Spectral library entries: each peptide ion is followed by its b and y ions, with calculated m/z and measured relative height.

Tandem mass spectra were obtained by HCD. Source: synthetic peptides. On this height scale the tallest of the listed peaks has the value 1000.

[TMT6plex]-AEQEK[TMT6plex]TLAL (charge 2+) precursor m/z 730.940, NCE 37
132.102 , 20 y1+
203.139 , 20 y2+
301.207 , 250 b1+
430.250 , 300 b2+
522.808 , 350 b5++
558.308 , 160 b3+
573.332 , 800 b6++
629.874 , 1000 b7++
665.393 , 840 b8++
687.351 , 220 b4+
774.529 , 150 y5+
903.571 , 70 y6+
1031.630 , 90 y7+
1044.609 , 10 b5+
1145.657 , 20 b6+
1160.672 , 90 y8+
1258.741 , 20 b7+

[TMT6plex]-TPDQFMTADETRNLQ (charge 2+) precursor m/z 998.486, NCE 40
147.076 , 240 y1+
260.160 , 120 y2+
331.218 , 1000 b1+
530.305 , 70 y4+
543.298 , 820 b3+
631.352 , 600 y5+
671.356 , 370 b4+
760.395 , 680 y6+
818.425 , 270 b5+
875.422 , 140 y7+
946.459 , 60 y8+
949.465 , 140 b6+
1047.506 , 150 y9+
1050.513 , 70 b7+
1178.547 , 120 y10+
1236.577 , 80 b9+
1325.615 , 180 y11+
1453.674 , 150 y12+
1665.754 , 130 y14+

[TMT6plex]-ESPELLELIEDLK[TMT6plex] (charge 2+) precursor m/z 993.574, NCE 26
359.213 , 330 b1+
376.276 , 280 y1+
446.245 , 440 b2+
489.360 , 1000 y2+
604.387 , 210 y3+
672.340 , 200 b4+
733.429 , 240 y4+
770.955 , 30 y11++
785.424 , 150 b5+
814.471 , 40 y12++
846.513 , 180 y5+
898.508 , 190 b6+
959.597 , 190 y6+
1027.551 , 230 b7+
1088.640 , 190 y7+
1140.635 , 150 b8+
1201.724 , 120 y8+
1253.719 , 140 b9+
1314.808 , 80 y9+
1382.762 , 110 b10+
1443.851 , 10 y10+
1497.789 , 450 b11+
1540.904 , 190 y11+
1610.873 , 60 b12+
1627.936 , 120 y12+

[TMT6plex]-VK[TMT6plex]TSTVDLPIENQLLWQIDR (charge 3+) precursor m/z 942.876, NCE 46
175.119 , 450 y1+
290.146 , 50 y2+
329.239 , 140 b1+
343.752 , 50 b2++
394.276 , 50 b3++
403.230 , 50 y3+
437.792 , 160 b4++
488.316 , 210 b5++
531.289 , 60 y4+
537.850 , 100 b6++
595.363 , 1000 b7++
651.905 , 100 b8++
686.497 , 60 b2+
717.368 , 70 y5+
787.544 , 20 b3+
830.452 , 60 y6+
874.576 , 30 b4+
943.536 , 40 y7+
975.624 , 40 b5+
1071.595 , 20 y8+
1074.692 , 20 b6+
1185.637 , 30 y9+
1189.719 , 130 b7+
1302.803 , 10 b8+
1314.680 , 20 y10+
1427.764 , 10 y11+
1524.817 , 10 y12+

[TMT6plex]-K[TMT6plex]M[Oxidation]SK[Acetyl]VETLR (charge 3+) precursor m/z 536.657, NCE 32
175.119 , 1000 y1+
288.203 , 80 y2+
294.218 , 250 b1++
367.735 , 150 b2++
389.251 , 460 y3+
496.304 , 320 b4++
518.293 , 120 y4+
545.838 , 340 b5++
610.360 , 640 b6++
617.362 , 160 y5+
660.883 , 560 b7++
717.426 , 250 b8++
787.467 , 240 y6+
874.499 , 110 y7+
1021.535 , 50 y8+

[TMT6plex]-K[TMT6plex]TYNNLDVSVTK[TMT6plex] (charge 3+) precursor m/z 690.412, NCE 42
294.218 , 120 b1++
344.742 , 210 b2++
376.276 , 620 y1+
426.273 , 240 b3++
477.323 , 1000 y2+
483.295 , 610 b4++
540.316 , 780 b5++
576.392 , 310 y3+
587.428 , 180 b1+
596.858 , 160 b6++
654.372 , 990 b7++
663.424 , 650 y4+
688.476 , 60 b2+
703.906 , 80 b8++
747.422 , 50 b9++
762.492 , 260 y5+
851.539 , 30 b3+
877.519 , 220 y6+
965.582 , 60 b4+
990.603 , 30 y7+
1079.625 , 90 b5+
1104.646 , 20 y8+
1307.736 , 70 b7+

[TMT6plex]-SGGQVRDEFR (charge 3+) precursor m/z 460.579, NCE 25
175.119 , 130 y1+
317.202 , 10 b1+
322.187 , 540 y2+
374.224 , 10 b2+
407.740 , 50 b6++
431.245 , 50 b3+
451.230 , 110 y3+
465.254 , 230 b7++
529.775 , 1000 b8++
532.268 , 20 y9++
559.304 , 120 b4+
566.257 , 90 y4+
603.309 , 230 b9++
658.372 , 20 b5+